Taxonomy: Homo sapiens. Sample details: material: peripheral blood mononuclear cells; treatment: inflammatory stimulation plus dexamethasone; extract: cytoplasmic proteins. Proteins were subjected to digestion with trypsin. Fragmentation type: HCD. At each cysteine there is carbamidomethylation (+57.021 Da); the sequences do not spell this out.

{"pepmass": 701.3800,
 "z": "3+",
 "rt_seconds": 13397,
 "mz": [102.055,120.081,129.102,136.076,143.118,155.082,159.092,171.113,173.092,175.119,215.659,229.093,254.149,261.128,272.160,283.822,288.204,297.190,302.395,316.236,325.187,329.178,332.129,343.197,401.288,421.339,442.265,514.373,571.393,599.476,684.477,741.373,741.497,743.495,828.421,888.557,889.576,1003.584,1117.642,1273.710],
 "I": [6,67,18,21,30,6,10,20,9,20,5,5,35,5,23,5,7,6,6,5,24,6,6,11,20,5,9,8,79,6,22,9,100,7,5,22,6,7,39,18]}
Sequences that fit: {"GLTAVSN(+0.98)NAGVDNFGLGLLLR": "low, 40%", "GLTAVSNN(+0.98)AGVDNFGLGLLLR": "very low, 30%", "GLTAVSNNAGVDN(+0.98)FGLGLLLR": "very low, 20%", "GLTAVSNNAGVDNFGLGLLLR via the M+1 peak": "very low, 10%"}
Protein match: Succinyl-CoA:3-ketoacid coenzyme A transferase 1, mitochondrial (OXCT1, P55809)
Measured neutral mass: 2101.118 Da
Fragment assignments for the first candidate: 175.12: y1, 288.20: y2, 401.29: y3, 514.37: y4, 571.39: y5, 684.48: y6, 741.50: y7, 888.56: y8, 1117.64: y10, 171.11: b2, 272.16: b3, 343.20: b4, 442.27: b5, 254.15: b3-H2O, 325.19: b4-H2O, 143.12: a2, 155.08: internal TA-H2O, 173.09: internal TA, 120.08: imm(F)